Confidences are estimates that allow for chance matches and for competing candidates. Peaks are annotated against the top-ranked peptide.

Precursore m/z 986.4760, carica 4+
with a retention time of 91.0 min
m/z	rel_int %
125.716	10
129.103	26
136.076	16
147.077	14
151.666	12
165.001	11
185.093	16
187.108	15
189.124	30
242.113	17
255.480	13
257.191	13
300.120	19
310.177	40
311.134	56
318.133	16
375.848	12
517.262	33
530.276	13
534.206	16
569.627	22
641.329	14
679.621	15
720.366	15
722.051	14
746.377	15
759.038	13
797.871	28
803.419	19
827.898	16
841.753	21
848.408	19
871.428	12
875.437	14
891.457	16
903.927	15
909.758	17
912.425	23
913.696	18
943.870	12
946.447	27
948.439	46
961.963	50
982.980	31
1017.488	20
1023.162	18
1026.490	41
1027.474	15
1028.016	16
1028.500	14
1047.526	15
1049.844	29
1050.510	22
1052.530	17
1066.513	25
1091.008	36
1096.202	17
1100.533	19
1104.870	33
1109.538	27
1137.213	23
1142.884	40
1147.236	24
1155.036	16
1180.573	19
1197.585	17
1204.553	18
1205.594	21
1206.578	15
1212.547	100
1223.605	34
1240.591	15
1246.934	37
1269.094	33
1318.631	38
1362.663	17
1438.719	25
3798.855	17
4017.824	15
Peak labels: 189.124 = y(2) +VA, 517.262 = y(6), 318.133 = b(3) +DTT, 534.206 = b(5) +TD, 797.871 = b(14)++, 848.408 = b(15)++ +T, 912.425 = b(16)++ +Q, 961.963 = b(17)++ +V, 1026.490 = b(18)++ +E, 1091.008 = b(19)++ +E, 1155.036 = b(20)++ +Q, 1212.547 = b(21)++ +D, 1269.094 = b(22)++ +L, 1318.631 = b(23)++ +V, 946.447 = b(25)+++ +NS, 1104.870 = b(29)+++, 1142.884 = b(30)+++ +N, 300.120 = b(3)-H2O, 903.927 = b(16)-NH3++, 1017.488 = b(18)-H2O++, 242.113 = internal PSG, 136.076 = imm. Y
Top hit: DTTTDPKYFTSTVHTQVEEQDLVNSKTVFNPSGSVA (probable)
Monoisotopic mass: 3941.8807 Da
Precursor mass error: -1.5 ppm
Share of listed intensity explained: 37%
Bond coverage: 16 of 35
Source protein: Serine/arginine repetitive matrix protein 1-like (LOC113503657, A0A7E5WMZ1)
Observed mass: 3941.875 Da
Residues the ladder does not order: D1-T3, T4-D5, P6-H14, N24-S25, K26-F29, P31-S34, V35-A36

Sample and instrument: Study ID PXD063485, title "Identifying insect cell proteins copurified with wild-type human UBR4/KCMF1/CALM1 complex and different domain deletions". The sample derives from Trichoplusia ni. Conditions of this sample: strain: High Five cells; material: purified recombinant human UBR4/KCMF1/CALM1 complex with copurified insect proteins; extract: HisTrap affinity and size-exclusion purification. Enzyme: Asp-N. Measured on Orbitrap Exploris 480 (HCD).